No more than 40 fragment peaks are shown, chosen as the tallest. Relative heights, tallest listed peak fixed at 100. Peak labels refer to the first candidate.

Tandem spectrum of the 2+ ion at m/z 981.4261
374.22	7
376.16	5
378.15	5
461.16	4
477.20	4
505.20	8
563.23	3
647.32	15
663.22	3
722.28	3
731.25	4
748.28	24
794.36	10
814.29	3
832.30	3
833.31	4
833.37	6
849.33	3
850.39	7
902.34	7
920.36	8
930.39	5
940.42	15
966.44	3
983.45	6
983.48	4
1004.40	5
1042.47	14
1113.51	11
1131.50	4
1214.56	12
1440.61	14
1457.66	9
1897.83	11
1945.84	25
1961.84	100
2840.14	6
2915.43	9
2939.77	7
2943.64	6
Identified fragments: {"374.22": "y3 +AQR", "647.32": "y5 +C(cam)L", "794.36": "y6 +M(ox)", "1042.47": "y8 +TF", "1113.51": "y9 +A", "1214.56": "y10 +T", "1457.66": "y12 +NE", "850.39": "y14++ +LE", "505.20": "b4", "748.28": "b6 +NE", "849.33": "b7 +T", "920.36": "b8 +A", "1440.61": "y12-NH3", "731.25": "b6-NH3", "832.30": "b7-NH3", "902.34": "b8-H2O", "1004.40": "b9-NH3", "477.20": "a4", "1961.84": "prec"}
Best hit: M(ox)DLENETATFM(ox)C(cam)LAQR, very high
PTMs: oxidation on M1, oxidation on M11 and carbamidomethylation on C12; Stretches of unproven order: M1-D2, L3-E4, N5-E6, T9-F10, C12-L13, A14-R16

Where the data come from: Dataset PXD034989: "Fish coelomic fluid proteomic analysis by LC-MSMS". The protease used was trypsin. The spectra were recorded on timsTOF Pro.